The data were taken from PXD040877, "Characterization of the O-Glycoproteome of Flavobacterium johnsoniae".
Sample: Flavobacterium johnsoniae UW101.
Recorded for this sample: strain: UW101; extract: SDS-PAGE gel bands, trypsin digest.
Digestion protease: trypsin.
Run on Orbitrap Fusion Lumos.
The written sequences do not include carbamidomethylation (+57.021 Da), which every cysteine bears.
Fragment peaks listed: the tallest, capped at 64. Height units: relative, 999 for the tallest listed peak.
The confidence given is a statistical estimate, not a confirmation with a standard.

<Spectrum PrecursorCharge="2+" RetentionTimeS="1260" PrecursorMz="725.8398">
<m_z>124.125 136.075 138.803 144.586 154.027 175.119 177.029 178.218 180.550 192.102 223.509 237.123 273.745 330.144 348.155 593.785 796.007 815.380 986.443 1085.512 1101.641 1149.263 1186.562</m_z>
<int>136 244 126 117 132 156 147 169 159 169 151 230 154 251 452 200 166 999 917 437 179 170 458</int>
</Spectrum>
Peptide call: YTTVGNPHNYER (90%)
Chemical formula: C63H91N19O21; Mass error: +0.9 ppm; Bond coverage: 5 of 11; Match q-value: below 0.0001; Source protein: YD repeat protein (Fjoh_0606, A5FMC0); Residues: 1263-1274; Organism: Flavobacterium johnsoniae
Fragment assignments: 136.075 [Imm-Y], 175.119 [y1], 237.123 [a2], 348.155 [b3-H2O], 593.785 [y10²⁺], 815.380 [y6], 986.443 [y8], 1085.512 [y9], 1186.562 [y10]